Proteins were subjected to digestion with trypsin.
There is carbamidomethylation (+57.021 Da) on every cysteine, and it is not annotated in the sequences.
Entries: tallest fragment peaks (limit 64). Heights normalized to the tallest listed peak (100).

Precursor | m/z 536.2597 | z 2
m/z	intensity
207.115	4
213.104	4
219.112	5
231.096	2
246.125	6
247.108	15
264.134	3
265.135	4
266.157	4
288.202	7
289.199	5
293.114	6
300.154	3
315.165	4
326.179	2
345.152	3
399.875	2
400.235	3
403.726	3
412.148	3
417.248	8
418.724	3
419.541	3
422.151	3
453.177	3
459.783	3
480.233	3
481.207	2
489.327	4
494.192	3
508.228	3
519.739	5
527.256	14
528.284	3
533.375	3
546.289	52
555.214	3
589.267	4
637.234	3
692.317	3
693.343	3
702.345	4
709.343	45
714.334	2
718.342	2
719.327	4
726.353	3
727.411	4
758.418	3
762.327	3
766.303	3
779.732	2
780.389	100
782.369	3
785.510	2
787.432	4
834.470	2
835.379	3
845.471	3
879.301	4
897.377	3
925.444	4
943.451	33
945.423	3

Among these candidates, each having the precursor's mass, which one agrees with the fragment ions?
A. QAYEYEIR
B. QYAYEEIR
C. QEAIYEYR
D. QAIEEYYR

(B)
Count of matched b and y ions: 4 for A, 6 for B, 1 for C and 1 for D.

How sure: 99%
Assigned peaks: 264.134 is a2; 265.135 is y4-17^2; 288.202 is y2; 293.114 is int. YE; 345.152 is b3-18; 417.248 is y3; 508.228 is b4-18; 527.256 is precursor-18^2; 528.284 is y4-18; 546.289 is y4; 692.317 is y5-17; 709.343 is y5; 766.303 is b6-18; 780.389 is y6; 925.444 is y7-18; 943.451 is y7